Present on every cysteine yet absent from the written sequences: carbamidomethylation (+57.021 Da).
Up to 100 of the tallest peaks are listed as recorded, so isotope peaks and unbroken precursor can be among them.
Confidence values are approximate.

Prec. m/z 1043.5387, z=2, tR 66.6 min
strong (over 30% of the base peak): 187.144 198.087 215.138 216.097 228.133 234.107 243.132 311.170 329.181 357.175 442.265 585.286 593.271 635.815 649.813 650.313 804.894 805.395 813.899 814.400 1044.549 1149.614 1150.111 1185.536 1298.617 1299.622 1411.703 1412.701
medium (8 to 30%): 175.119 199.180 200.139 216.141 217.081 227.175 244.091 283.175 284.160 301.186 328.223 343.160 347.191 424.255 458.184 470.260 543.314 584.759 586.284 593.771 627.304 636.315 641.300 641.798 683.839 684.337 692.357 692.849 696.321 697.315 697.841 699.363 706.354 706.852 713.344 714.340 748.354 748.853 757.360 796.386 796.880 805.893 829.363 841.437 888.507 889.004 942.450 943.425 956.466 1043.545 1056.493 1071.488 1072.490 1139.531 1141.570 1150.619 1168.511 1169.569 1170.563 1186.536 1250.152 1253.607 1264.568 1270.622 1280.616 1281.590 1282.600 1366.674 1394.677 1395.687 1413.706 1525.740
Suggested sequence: LENLDQKDDNLINTLITN
Reliability: 0.99
Modified residues: none
Chemical formula: C88H148N24O34
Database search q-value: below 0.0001
Protein's organism: Phaeodactylum tricornutum
Measured neutral mass: 2085.063 Da
Residues the ladder does not order: L1-E2, T17-N18
Annotated peaks: 199.180 (int LI-28); 200.139 (int NL-28); 215.138 (a2); 216.097 (y2-18); 216.141 (a2 13C); 217.081 (y2-17); 227.175 (int LI); 228.133 (int NL); 234.107 (y2); 243.132 (b2); 244.091 (int EN); 328.223 (int TLI); 329.181 (a3); 343.160 (int NLD); 347.191 (y3); 357.175 (b3); 442.265 (y4-18); 458.184 (int DDNL); 470.260 (b4); 543.314 (y5-18); 584.759 (b10-17^2); 585.286 (b5); 593.271 (b10^2); 593.771 (b10^2 13C); 641.300 (b11-17^2); 641.798 (b11-17^2 13C); 649.813 (b11^2); 650.313 (b11^2 13C); 696.321 (b6-17); 697.841 (b12-17^2); 706.354 (b12^2); 706.852 (b12^2 13C); 713.344 (b6); 804.894 (b14-18^2); 805.395 (b14-18^2 13C); 805.893 (b14-18^2 13C2); 813.899 (b14^2); 814.400 (b14^2 13C); 841.437 (b7); 956.466 (b8); 1071.488 (b9); 1072.490 (b9 13C); 1168.511 (b10-17); 1185.536 (b10); 1186.536 (b10 13C); 1270.622 (a11); 1280.616 (b11-18); 1281.590 (b11-17); 1282.600 (b11-17 13C); 1298.617 (b11); 1299.622 (b11 13C); 1394.677 (b12-17); 1395.687 (b12-17 13C); 1411.703 (b12); 1412.701 (b12 13C); 1413.706 (b12 13C2); 1525.740 (b13)

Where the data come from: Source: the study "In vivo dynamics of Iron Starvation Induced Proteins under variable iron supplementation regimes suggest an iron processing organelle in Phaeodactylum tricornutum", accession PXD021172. The sample under study is from Phaeodactylum tricornutum. Sample conditions: material: cells. The proteins had been digested by trypsin. Spectra from Q Exactive Plus.